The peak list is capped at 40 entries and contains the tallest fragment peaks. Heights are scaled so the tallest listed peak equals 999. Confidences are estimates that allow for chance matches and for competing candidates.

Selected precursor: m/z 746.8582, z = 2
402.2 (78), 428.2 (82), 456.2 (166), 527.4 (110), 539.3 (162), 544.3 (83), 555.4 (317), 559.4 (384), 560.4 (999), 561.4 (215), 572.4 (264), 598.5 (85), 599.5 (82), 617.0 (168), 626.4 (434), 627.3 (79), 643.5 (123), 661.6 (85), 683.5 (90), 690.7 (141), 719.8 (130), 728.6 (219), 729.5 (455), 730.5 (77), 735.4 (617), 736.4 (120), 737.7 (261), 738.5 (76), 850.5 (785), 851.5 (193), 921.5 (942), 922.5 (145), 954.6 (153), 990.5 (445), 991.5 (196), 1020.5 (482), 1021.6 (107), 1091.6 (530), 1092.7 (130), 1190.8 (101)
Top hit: GNMVAVADPVTGM(ox)SK [0.99]
PTMs: oxidation on M13 | Intensity explained: 59% | Bond coverage: 8 of 14 | Order not fixed by the main ion series: G1-N2, P9-V10, T11-K15
Ions assigned:
- 402.2: b4
- 456.2: b5-NH3
- 539.3: y5
- 544.3: a6
- 555.4: b6-NH3
- 572.4: b6
- 626.4: b7-NH3
- 627.3: b7-NH3 13C
- 643.5: b7
- 661.6: y13²⁺
- 735.4: y7
- 736.4: y7 13C
- 850.5: y8
- 851.5: y8 13C
- 921.5: y9
- 922.5: y9 13C
- 954.6: b10
- 1020.5: y10
- 1021.6: y10 13C
- 1091.6: y11
- 1092.7: y11 13C
- 1190.8: y12

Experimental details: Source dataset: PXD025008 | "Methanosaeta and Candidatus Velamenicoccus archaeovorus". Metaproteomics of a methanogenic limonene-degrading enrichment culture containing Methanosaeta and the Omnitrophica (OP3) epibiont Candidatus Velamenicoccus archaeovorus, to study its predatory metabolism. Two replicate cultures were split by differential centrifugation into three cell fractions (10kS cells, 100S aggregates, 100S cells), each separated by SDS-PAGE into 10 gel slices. The sample: run type: fraction series; organism: Methanosaeta and Candidatus Velamenicoccus archaeovorus (enrichment culture); material: cells; medium: methanogenic medium with limonene as carbon source; fraction: gel slice 10. enzyme=trypsin. Fragment spectra were generated by CID and measured on LTQ Orbitrap Velos. Low-resolution MS/MS; allow 0.5 m/z on fragment masses.